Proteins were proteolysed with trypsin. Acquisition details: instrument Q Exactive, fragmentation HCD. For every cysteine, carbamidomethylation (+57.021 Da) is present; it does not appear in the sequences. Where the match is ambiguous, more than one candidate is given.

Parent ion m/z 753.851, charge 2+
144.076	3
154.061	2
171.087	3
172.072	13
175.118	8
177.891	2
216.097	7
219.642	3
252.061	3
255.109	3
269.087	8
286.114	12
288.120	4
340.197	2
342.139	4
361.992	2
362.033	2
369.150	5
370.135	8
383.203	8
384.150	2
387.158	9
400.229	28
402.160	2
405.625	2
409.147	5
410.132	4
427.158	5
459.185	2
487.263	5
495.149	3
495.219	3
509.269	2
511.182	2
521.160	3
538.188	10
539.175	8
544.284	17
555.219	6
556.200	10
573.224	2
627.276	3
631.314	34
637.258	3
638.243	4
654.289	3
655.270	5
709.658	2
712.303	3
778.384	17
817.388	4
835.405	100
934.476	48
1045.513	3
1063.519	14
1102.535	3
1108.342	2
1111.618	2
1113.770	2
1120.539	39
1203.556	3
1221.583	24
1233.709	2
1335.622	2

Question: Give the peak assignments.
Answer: 175.12 -> y1+, 400.23 -> y4+, 487.26 -> y5+, 544.28 -> y6+, 631.31 -> y7+, 778.38 -> y8+, 835.41 -> y9+, 934.48 -> y10+, 1063.52 -> y11+, 1120.54 -> y12+, 1221.58 -> y13+, 1335.62 -> y14+, 172.07 -> b2+, 286.11 -> b3+, 387.16 -> b4+, 573.22 -> b6+, 383.20 -> y4-NH3+, 817.39 -> y9-H2O+, 1045.51 -> y11-H2O+, 1102.54 -> y12-H2O+, 154.06 -> b2-H2O+, 269.09 -> b3-NH3+, 369.15 -> b4-H2O+, 370.14 -> b4-NH3+, 427.16 -> b5-NH3+, 555.22 -> b6-H2O+, 556.20 -> b6-NH3+, 654.29 -> b7-H2O+, 655.27 -> b7-NH3+, 144.08 -> a2+, 216.10 -> internal-NT, 288.12 -> internal-TGE, 402.16 -> internal-NTGE

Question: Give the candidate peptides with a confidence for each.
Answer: NGNTGEVGFSGSPGAR - confident, 99%

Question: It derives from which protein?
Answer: Collagen alpha-2(V) chain (Col5a2, Q3U962), residues 270 to 285.

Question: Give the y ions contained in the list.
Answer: y1, y4, y5, y6, y7, y8, y9, y10, y11, y12, y13 and y14.